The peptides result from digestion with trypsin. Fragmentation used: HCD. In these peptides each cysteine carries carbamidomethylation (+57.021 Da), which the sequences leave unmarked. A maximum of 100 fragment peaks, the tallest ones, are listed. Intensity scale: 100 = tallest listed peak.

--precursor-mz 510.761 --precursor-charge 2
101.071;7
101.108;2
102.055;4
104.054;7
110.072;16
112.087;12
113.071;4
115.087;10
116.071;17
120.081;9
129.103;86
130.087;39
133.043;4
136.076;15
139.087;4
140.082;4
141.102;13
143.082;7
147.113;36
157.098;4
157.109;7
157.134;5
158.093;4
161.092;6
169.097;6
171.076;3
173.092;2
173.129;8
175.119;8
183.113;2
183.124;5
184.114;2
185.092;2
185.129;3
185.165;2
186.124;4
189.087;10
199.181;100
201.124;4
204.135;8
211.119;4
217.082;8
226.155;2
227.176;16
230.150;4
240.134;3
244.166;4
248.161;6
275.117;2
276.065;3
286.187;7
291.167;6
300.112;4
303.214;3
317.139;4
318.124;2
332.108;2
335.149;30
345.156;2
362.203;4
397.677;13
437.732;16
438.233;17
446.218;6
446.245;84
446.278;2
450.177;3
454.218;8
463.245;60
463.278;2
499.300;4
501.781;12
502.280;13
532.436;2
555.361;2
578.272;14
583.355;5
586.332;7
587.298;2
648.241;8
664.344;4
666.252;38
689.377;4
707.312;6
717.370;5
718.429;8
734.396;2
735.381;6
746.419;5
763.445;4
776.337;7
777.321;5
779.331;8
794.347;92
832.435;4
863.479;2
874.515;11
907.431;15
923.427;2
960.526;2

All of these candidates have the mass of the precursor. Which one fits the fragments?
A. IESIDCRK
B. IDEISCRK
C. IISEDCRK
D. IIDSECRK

Chosen: C (IISEDCRK). Matched fragment ions of the b and y series: 6 for A, 5 for B, 10 for C and 8 for D.

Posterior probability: 99%
Ion assignments: y1 at 147.113, y2 at 303.214, y3 at 463.245, y4 at 578.272, y5 at 707.312, y6 at 794.347, y6++ at 397.677, y7 at 907.431, y7++ at 454.218, b2 at 227.176, y1-H2O at 129.103, y1-NH3 at 130.087, y2-NH3 at 286.187, y3-NH3 at 446.218, y5-H2O++ at 345.156, y6-H2O at 776.337, y6-NH3 at 777.321, a2 at 199.181, internal SED at 332.108, imm K at 101.108, imm E at 102.055, imm R-NH3 at 112.087, imm C(cam) at 133.043